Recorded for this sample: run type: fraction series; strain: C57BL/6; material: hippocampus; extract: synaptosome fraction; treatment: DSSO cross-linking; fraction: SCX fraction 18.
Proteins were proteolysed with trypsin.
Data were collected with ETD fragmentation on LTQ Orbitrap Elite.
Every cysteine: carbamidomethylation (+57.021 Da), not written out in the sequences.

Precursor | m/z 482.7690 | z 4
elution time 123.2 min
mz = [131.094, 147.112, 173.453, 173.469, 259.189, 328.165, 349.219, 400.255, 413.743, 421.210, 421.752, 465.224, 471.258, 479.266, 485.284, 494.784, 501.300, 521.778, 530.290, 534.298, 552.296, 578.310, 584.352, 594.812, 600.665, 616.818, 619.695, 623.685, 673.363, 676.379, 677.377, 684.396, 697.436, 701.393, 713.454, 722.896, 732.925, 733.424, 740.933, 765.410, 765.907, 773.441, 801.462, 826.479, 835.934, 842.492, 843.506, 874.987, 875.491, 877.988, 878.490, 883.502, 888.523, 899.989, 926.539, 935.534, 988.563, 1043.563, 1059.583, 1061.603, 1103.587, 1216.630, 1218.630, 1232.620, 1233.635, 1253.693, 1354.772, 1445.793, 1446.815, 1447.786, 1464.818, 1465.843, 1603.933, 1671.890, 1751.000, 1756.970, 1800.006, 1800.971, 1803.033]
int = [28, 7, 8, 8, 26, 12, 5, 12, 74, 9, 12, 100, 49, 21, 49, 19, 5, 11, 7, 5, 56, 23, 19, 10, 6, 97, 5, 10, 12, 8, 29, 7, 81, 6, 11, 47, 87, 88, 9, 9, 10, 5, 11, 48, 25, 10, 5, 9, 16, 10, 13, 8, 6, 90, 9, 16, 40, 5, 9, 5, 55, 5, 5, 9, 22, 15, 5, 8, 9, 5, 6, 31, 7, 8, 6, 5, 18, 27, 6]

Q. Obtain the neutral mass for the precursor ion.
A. 1927.047 Da. Working: subtract the proton mass 1.00728 from the m/z, then multiply by 4.

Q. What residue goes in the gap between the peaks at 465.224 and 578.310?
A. The gap amounts to 113.086; the matching residue is leucine or isoleucine (L/I) at residue mass 113.084.

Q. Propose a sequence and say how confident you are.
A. YFHLVLPTDELVEPKK (0.99)

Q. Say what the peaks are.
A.
- 131.09: z(1)
- 147.11: y(1)
- 259.19: z(2)
- 328.17: c(2)
- 349.22: z(6)++
- 413.74: z(7)++
- 465.22: c(3)
- 471.26: z(8)++
- 485.28: z(4)
- 494.78: c(8)++
- 501.30: y(4)
- 521.78: z(9)++
- 552.30: c(9)++
- 578.31: c(4)
- 584.35: z(5)
- 616.82: c(10)++
- 673.36: c(11)++
- 676.38: z(12)++
- 677.38: c(5)
- 697.44: z(6)
- 713.45: y(6)
- 722.90: c(12)++
- 732.93: z(13)++
- 733.42: z(13)++ iso1
- 826.48: z(7)
- 842.49: y(7)
- 874.99: z(15)++
- 875.49: z(15)++ iso1
- 899.99: c(15)++
- 988.56: c(8)
- 1043.56: z(9)+H
- 1103.59: c(9)
- 1232.62: c(10)
- 1253.69: z(11)+H
- 1465.84: z(13)+H

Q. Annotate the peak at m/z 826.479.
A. m/z 826.479 is z(7): the last 7 residues (ELVEPKK), charge 1+.